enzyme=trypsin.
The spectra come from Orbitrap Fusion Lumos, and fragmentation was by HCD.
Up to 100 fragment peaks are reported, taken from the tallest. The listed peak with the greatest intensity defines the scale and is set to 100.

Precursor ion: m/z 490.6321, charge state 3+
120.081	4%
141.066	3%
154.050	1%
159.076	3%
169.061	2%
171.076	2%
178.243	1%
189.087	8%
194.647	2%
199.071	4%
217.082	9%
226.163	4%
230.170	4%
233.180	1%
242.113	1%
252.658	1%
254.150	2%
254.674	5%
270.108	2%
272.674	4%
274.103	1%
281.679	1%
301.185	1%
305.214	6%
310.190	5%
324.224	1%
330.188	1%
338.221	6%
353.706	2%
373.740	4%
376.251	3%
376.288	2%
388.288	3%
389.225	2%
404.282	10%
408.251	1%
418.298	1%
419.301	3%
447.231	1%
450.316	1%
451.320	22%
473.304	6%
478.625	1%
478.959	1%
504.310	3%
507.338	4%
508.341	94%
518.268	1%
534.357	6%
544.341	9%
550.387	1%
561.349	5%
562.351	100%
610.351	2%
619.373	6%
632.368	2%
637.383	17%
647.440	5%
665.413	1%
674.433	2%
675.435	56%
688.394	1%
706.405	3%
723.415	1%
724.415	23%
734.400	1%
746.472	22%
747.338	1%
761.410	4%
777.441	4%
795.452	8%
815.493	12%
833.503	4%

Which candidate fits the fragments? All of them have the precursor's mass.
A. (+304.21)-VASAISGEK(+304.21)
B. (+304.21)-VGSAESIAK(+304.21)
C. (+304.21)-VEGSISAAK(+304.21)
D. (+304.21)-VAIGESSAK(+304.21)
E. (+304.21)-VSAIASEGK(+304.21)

Candidate E. Counting the matched b and y ions gives 8 for A, 4 for B, 3 for C, 3 for D and 12 for E.

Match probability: 0.99
Identified fragments:
y1+: 451.32
y1++: 226.16
y2+: 508.34
y2++: 254.67
y3+: 637.38
y4+: 724.42
y5+: 795.45
b1+: 404.28
b3+: 562.35
b4+: 675.44
b5+: 746.47
b6+: 833.50
y3-H2O+: 619.37
y3-H2O++: 310.19
y4-H2O+: 706.41
y4-H2O++: 353.71
y5-H2O+: 777.44
y5-H2O++: 389.23
b2-H2O+: 473.30
b3-H2O+: 544.34
b6-H2O+: 815.49
a1+: 376.29
a3+: 534.36
a4+: 647.44
internal-SA-H2O: 141.07
internal-SA: 159.08
internal-SE-CO: 189.09
internal-SE-H2O: 199.07
internal-SE: 217.08
internal-SEG: 274.10
tag ion: 305.21